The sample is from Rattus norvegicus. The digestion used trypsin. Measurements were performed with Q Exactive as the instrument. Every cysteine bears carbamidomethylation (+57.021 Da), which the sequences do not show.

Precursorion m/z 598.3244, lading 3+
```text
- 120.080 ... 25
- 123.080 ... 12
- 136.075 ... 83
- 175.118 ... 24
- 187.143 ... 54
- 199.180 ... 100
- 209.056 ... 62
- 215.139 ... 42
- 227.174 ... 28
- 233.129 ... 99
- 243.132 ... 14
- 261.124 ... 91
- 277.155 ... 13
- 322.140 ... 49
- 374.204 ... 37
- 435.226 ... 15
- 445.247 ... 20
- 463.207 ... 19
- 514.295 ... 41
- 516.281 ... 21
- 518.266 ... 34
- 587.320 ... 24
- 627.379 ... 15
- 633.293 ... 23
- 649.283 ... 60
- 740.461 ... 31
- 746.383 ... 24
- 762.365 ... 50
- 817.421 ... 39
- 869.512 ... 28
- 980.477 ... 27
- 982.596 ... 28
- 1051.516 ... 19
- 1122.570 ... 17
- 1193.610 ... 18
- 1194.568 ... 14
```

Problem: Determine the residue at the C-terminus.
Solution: Lysine [K].

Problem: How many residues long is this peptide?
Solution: The peptide is 16 residues long.

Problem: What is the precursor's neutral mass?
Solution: 1791.951 Da, which is the difference m/z − 1.00728 multiplied by 3.

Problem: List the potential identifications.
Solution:
- LLPYLAAAYALDHFSK, probability 99%

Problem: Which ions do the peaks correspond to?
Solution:
120.080	imm F
136.075	imm Y
199.180	a2
227.174	b2
374.204	internal-LPY
516.281	internal-PYLAA
518.266	y4
587.320	internal-PYLAAA
633.293	y5
746.383	y6
817.421	y7
980.477	y8
1051.516	y9
1122.570	y10
1193.610	y11
Further peaks fit a co-eluting peptide: TLLELIPELR [z=2] - y1 175.118, b2 215.139, y4 514.295, y5 627.379, y6 740.461, y8 982.596